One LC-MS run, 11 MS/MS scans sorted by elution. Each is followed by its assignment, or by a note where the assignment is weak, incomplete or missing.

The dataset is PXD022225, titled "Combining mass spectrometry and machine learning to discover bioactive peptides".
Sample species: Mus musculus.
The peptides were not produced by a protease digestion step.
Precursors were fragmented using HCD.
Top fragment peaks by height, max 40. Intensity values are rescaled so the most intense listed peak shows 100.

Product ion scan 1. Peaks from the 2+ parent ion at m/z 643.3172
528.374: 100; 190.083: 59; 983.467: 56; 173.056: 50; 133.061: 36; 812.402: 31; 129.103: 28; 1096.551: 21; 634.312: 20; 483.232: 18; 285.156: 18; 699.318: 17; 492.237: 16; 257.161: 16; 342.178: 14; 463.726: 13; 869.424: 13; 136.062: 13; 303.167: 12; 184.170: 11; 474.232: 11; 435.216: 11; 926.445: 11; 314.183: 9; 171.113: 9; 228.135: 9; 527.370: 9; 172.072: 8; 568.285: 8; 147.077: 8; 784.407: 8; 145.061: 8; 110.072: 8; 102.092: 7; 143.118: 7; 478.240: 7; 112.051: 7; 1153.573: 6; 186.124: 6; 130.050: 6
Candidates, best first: {"KGGGGGGGGGGLGGGLGN": 0.90}
Modifications: none | Chemical formula: C50H84N20O20 | Mass error: +2.2 ppm | Intensity explained: 67% | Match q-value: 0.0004 | Protein's organism: Mus musculus
Fragment ions: 133.061: y1+, 190.083: y2+, 303.167: y3+, 474.232: y6+, 186.124: b2+, 699.318: b11+, 812.402: b12+, 869.424: b13+, 435.216: b13++, 926.445: b14+, 463.726: b14++, 983.467: b15+, 492.237: b15++, 1096.551: b16+, 1153.573: b17+, 172.072: y2-H2O+, 173.056: y2-NH3+, 285.156: y3-H2O+, 342.178: y4-H2O+, 483.232: b15-H2O++, 568.285: b17-H2O++, 784.407: a12+, 634.312: prec-H2O++, 143.118: int GL-CO, 171.113: int GL, 228.135: int GGL

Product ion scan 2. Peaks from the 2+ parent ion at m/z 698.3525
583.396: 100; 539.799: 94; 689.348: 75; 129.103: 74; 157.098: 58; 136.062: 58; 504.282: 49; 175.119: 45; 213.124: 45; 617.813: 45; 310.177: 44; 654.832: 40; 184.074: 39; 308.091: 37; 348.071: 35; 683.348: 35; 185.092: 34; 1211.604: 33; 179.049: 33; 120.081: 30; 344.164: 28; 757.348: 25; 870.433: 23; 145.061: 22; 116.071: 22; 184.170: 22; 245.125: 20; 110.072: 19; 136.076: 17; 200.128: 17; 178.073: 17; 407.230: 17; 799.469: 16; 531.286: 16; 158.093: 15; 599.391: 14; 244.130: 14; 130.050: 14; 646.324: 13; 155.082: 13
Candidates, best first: {"SGPGARISSSSFSR": 0.90}
Modifications: none | Chemical formula: C57H94N20O21 | Mass error: +0.1 ppm | Intensity explained: 26% | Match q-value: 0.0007 | Protein's organism: Mus musculus
Fragment ions: 175.119: y1+, 757.348: y7+, 870.433: y8+, 654.832: y13++, 145.061: b2+, 158.093: y1-NH3+, 245.125: y2-NH3+, 617.813: y12-NH3++, 646.324: y13-NH3++, 689.348: prec-H2O++, 120.081: Imm-F

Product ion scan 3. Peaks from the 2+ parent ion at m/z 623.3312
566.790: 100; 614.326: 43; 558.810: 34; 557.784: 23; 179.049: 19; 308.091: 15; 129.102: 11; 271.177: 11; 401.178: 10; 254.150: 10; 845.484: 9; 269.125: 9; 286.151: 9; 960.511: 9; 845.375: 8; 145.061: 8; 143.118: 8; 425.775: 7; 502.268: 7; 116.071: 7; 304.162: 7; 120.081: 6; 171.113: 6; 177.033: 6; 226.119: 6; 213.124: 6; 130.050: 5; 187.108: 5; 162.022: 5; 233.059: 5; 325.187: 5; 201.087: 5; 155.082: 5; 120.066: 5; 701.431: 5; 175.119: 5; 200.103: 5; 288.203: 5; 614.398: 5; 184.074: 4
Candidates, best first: {"ERDGSSGGVIRL": 0.99}
Modifications: none | Chemical formula: C50H88N18O19 | Mass error: +0.4 ppm | Intensity explained: 39% | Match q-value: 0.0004 | Protein's organism: Mus musculus
Fragment ions: 288.203: y2+, 614.398: y6+, 701.431: y7+, 845.484: y9+, 960.511: y10+, 558.810: y11++, 286.151: b2+, 401.178: b3+, 845.375: b9+, 557.784: b11++, 271.177: y2-NH3+, 269.125: b2-NH3+, 614.326: prec-H2O++

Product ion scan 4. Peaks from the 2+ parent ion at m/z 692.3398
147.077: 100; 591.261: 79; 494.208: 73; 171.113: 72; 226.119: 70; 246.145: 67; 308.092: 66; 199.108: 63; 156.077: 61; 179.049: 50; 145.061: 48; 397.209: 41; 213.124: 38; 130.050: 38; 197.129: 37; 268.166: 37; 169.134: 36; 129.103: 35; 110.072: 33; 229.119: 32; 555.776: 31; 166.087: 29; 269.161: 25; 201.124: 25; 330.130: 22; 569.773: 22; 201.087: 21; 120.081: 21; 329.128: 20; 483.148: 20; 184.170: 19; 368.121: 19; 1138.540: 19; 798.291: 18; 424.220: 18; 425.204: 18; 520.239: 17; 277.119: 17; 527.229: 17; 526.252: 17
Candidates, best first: {"DDHDTVDKIVVQ": 0.99}
Modifications: none | Chemical formula: C58H94N16O23 | Mass error: -2.0 ppm | Intensity explained: 26% | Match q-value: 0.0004
Fragment ions: 147.077: y1+, 246.145: y2+, 368.121: b3+, 483.148: b4+, 798.291: b7+, 520.239: b9++, 1138.540: b10+, 569.773: b10++, 130.050: y1-NH3+, 229.119: y2-NH3+, 110.072: Imm-H

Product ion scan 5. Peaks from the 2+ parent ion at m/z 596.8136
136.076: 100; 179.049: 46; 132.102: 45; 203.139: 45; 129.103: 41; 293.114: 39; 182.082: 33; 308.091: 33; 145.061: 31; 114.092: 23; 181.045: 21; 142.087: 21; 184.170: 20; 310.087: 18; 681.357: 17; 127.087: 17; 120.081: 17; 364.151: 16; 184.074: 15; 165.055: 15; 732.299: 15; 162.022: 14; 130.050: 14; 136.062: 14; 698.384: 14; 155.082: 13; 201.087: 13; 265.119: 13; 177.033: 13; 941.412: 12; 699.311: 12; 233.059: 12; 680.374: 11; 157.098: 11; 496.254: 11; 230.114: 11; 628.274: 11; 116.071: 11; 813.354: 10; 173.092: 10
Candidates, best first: {"QGKEVGVYEAL": 0.75}
Fragment ions: 132.102: y1+, 203.139: y2+, 698.384: b7+, 114.092: y1-H2O+, 680.374: b7-H2O+, 681.357: b7-NH3+, 364.151: int YEA, 136.076: Imm-Y

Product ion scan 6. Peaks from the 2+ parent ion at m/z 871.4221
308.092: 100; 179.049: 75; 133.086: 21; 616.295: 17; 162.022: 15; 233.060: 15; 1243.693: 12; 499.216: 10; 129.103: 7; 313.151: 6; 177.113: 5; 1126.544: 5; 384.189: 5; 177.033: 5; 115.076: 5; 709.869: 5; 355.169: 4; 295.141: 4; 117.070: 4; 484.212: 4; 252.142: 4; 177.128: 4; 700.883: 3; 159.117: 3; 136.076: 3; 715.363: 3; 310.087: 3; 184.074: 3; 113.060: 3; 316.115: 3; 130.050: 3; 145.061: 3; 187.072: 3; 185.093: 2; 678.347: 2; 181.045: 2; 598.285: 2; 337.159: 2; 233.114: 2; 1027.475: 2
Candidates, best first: {"ADKSYIEGYVPSQADV": 0.90}
Modifications: none | Chemical formula: C77H116N18O28 | Mass error: +5.2 ppm | Intensity explained: 12% | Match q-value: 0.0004 | Protein's organism: Mus musculus
Fragment ions: 233.114: y2+, 616.295: y6+, 715.363: y7+, 187.072: b2+, 678.347: b6+, 1027.475: b9+, 1126.544: b10+, 598.285: y6-H2O+, 384.189: b4-H2O+, 136.076: Imm-Y

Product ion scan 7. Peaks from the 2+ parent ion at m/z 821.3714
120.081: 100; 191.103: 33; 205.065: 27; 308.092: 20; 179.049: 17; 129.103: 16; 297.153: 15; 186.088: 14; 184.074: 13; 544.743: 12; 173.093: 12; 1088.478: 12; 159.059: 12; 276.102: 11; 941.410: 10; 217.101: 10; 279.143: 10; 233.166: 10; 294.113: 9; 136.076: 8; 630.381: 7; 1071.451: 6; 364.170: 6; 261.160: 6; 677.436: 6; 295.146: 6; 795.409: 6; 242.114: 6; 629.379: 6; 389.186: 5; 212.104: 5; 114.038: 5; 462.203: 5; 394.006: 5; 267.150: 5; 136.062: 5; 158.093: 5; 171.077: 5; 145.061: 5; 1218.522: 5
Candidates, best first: {"NAGPNTNGSQFFICTA": 0.90}
Modifications: none | Chemical formula: C70H104N20O24S | Mass error: +1.8 ppm | Intensity explained: 63% | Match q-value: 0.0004 | Protein's organism: Mus musculus
Fragment ions: 191.103: y2+, 294.113: y3+, 186.088: b2+, 941.410: b10+, 1088.478: b11+, 173.093: y2-H2O+, 276.102: y3-H2O+, 389.186: y4-H2O+, 1071.451: b11-NH3+, 1218.522: b12-NH3+, 158.093: a2+, 145.061: int GS, 205.065: int CT, 212.104: int PN, 217.101: int IC, 233.166: int FI-CO, 261.160: int FI, 267.150: int FF-CO, 295.146: int FF, 364.170: int FIC, 120.081: Imm-F

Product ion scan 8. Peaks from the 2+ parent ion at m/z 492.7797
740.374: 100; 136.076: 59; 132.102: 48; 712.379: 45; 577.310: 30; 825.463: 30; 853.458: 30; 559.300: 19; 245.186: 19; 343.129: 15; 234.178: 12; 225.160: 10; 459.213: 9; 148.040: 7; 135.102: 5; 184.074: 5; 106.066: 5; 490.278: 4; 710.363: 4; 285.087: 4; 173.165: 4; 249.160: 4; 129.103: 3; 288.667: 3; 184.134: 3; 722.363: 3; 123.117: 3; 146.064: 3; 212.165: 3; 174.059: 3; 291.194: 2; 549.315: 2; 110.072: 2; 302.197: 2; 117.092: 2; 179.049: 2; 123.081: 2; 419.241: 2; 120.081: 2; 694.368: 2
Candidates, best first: {"RYVASYLL": 0.90}
Modifications: none | Chemical formula: C47H73N11O12 | Mass error: +0.8 ppm | Intensity explained: 76% | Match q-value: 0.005
Fragment ions: 132.102: y1+, 245.186: y2+, 419.241: b3+, 490.278: b4+, 577.310: b5+, 740.374: b6+, 853.458: b7+, 559.300: b5-H2O+, 722.363: b6-H2O+, 549.315: a5+, 712.379: a6+, 825.463: a7+, 136.076: Imm-Y

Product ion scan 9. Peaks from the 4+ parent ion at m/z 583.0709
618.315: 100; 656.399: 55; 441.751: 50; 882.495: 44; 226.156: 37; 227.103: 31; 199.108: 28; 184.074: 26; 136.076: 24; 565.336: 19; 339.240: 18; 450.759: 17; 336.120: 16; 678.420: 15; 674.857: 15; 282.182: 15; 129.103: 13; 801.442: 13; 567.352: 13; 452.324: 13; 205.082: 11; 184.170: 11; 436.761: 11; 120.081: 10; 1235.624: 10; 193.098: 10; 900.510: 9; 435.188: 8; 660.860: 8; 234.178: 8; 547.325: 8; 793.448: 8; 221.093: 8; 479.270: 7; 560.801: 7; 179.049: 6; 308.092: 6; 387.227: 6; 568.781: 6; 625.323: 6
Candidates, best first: {"RKGMNTLVGYDLVPEPKIIDA": 0.90}
Modifications: none | Chemical formula: C104H173N27O31S | Mass error: +1.4 ppm | Intensity explained: 80% | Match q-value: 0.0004 | Protein's organism: Mus musculus
Fragment ions: 205.082: y2+, 656.399: y6+, 882.495: y8+, 441.751: y8++, 801.442: b7+, 900.510: b8+, 450.759: b8++, 479.270: b9++, 560.801: b10++, 1235.624: b11+, 618.315: b11++, 674.857: b12++, 193.098: int GY-CO, 199.108: int PE-CO, 221.093: int GY, 226.156: int PK, 227.103: int PE, 336.120: int GYD, 339.240: int PKI, 435.188: int VGYD, 452.324: int PKII, 565.336: int PEPKI, 567.352: int PKIID, 678.420: int PEPKII, 136.076: Imm-Y

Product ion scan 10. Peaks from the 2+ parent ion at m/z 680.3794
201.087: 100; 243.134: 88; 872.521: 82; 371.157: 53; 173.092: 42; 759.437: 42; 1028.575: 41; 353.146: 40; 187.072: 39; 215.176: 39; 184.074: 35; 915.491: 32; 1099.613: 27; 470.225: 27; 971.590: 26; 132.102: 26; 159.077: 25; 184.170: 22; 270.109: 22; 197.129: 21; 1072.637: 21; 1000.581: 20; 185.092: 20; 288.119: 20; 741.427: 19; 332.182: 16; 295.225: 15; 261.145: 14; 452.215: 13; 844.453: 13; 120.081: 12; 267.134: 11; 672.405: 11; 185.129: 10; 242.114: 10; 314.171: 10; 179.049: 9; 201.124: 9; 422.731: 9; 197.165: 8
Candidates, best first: {"DATTVLSRAIAEL": 0.99}
Modifications: none | Chemical formula: C58H102N16O21 | Mass error: +2.7 ppm | Intensity explained: 77% | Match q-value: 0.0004 | Protein's organism: Mus musculus
Fragment ions: 132.102: y1+, 261.145: y2+, 332.182: y3+, 672.405: y6+, 759.437: y7+, 872.521: y8+, 971.590: y9+, 1072.637: y10+, 187.072: b2+, 288.119: b3+, 844.453: b8+, 422.731: b8++, 915.491: b9+, 1028.575: b10+, 1099.613: b11+, 243.134: y2-H2O+, 314.171: y3-H2O+, 741.427: y7-H2O+, 270.109: b3-H2O+, 371.157: b4-H2O+, 470.225: b5-H2O+, 159.077: a2+, 1000.581: a10+, 173.092: int AT, 185.129: int AI, 201.087: int AE, 201.124: int TV

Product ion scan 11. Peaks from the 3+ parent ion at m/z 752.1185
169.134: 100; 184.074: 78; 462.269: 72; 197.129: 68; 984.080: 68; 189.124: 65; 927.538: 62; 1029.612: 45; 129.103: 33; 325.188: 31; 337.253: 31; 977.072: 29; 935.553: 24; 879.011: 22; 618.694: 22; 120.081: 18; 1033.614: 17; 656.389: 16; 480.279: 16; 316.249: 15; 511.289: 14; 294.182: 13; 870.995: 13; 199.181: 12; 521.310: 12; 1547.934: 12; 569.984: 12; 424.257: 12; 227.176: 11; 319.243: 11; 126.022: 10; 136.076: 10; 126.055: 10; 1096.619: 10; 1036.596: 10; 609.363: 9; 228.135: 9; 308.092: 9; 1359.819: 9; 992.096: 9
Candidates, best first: {"VPPVQVSPLIKFGRYSALIIG": 0.90}
Modifications: none | Chemical formula: C108H176N26O26 | Mass error: +3.9 ppm | Intensity explained: 43% | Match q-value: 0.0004 | Protein's organism: Mus musculus
Fragment ions: 189.124: y2+, 1096.619: y10+, 1547.934: y14+, 1029.612: y19++, 197.129: b2+, 294.182: b3+, 521.310: b5+, 977.072: b18++, 1033.614: b19++, 169.134: a2+, 325.188: int PVQ, 424.257: int PVQV, 511.289: int PVQVS, 120.081: Imm-F, 136.076: Imm-Y